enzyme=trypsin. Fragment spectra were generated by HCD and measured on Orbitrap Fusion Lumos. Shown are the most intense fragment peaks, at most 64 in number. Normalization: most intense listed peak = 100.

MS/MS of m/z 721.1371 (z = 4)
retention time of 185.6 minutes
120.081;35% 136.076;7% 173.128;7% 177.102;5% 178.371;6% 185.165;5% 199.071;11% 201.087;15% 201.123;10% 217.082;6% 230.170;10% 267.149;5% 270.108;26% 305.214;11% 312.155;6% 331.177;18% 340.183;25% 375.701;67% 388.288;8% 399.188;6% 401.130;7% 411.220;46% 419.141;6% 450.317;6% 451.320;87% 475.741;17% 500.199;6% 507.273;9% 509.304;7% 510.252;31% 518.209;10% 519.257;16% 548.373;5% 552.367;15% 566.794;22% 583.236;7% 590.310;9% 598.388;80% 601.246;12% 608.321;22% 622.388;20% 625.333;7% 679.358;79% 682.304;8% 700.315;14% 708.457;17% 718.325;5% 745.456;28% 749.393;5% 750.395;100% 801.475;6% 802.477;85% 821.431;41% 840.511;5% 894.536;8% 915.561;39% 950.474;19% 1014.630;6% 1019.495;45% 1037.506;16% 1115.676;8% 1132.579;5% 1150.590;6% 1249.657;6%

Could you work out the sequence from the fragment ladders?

The precursor at m/z 721.1371, charge 4+, has a neutral mass of 2880.519 Da.

For the y series, read from the C-terminus and start from water plus a proton (19.018):
y1 451.320: +432.302 = K(+304.21)
y2 598.388: +147.068 = F
y3 745.456: +147.068 = F
y4 802.477: +57.021 = G
y5 915.561: +113.084 = L/I
y6 1014.630: +99.069 = V
y7 1115.676: +101.046 = T
Taking the last y ion from MH+ leaves 1765.85 = a stretch of undetermined residues

b-ion ladder, read starting at the N-terminus, from a single proton (1.007):
b2 507.273: +506.266 = possibly A + M, or D + S, after taking off the terminal +304.21
b3 608.321: +101.048 = T
b4 679.358: +71.037 = A
b5 750.395: +71.037 = A
b6 821.431: +71.036 = A
b7 950.474: +129.043 = E
b8 1037.506: +87.032 = S
b9 1150.590: +113.084 = L/I
b10 1249.657: +99.067 = V

Given the precursor mass, the b ion at 1249.657 and the y ion at 1115.676 break bonds that are 517.20 apart: a stretch of undetermined residues

So far the sequence reads (506.266 Da)TAAAESLV(517.20 Da)TVLGFFK[+304.2071], with masses in place of the unread parts. Leu and Ile weigh the same, so both are written L.

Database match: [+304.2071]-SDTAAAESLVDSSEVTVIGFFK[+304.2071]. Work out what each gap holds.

- [+304.2071]-SD: calculated 506.266, observed 506.266
- DSSEV: calculated 517.202, observed 517.20
Calculated mass 2880.525 Da; observed 2880.519 Da.

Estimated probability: 99%
Fragment annotation:
120.081 immonium F
173.128 internal-SL-CO
199.071 internal-DT-H2O
201.087 internal-AE
201.123 internal-SL
217.082 internal-DT
305.214 whole tag
419.141 internal-DSSE
451.320 y1
507.273 b2
590.310 b3-H2O
598.388 y2
608.321 b3
679.358 b4
745.456 y3
750.395 b5
802.477 y4
821.431 b6
915.561 y5
950.474 b7
1014.630 y6
1019.495 b8-H2O
1037.506 b8
1115.676 y7
1132.579 b9-H2O
1150.590 b9
1249.657 b10